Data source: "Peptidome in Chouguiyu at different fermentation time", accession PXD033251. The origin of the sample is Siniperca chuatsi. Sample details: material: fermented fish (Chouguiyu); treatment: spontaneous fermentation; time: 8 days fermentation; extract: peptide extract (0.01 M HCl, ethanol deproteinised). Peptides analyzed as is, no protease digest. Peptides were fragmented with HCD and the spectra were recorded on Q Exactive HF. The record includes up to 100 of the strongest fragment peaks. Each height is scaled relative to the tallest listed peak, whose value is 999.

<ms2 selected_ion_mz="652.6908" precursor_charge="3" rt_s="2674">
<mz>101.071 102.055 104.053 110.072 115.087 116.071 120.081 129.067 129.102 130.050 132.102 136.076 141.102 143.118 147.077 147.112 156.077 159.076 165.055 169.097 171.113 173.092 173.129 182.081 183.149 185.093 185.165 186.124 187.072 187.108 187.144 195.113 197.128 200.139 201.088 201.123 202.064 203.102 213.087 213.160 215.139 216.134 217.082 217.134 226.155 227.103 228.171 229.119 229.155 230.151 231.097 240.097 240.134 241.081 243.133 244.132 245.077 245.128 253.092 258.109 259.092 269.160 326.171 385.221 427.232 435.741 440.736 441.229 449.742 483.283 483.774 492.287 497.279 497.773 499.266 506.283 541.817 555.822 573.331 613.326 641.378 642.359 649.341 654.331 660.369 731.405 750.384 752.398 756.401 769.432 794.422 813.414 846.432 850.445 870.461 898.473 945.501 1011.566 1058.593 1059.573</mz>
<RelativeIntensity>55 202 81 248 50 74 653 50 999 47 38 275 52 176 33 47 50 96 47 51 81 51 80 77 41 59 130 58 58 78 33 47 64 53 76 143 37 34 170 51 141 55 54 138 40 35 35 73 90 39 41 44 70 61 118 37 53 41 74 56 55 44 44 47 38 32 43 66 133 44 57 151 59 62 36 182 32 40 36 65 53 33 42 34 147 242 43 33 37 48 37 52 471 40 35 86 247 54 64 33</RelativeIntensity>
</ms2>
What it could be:
#1 GRKVAEQELVDASERVGL (confidence 99%)
Mass error: +3.6 ppm
Explained intensity: 29%
Cleavages seen: 9 of 17
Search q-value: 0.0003
Residues the ladder does not order: G1-E6, E14-G17
Fragment annotation: Q immonium at 101.07, E immonium at 102.06, y1+ at 132.10, y2-H2O+ at 171.11, b7++ at 385.22, b8-H2O++ at 440.74, b8-NH3++ at 441.23, b8++ at 449.74, b9-H2O++ at 497.28, b9-NH3++ at 497.77, b9++ at 506.28, b10++ at 555.82, y5+ at 573.33, b11++ at 613.33, b6+ at 641.38, y6-H2O+ at 642.36, y12-H2O++ at 649.34, y6+ at 660.37, y7+ at 731.41, b7-NH3+ at 752.40, b7+ at 769.43, y8+ at 846.43, b8+ at 898.47, y9+ at 945.50, b9+ at 1011.57, y10+ at 1058.59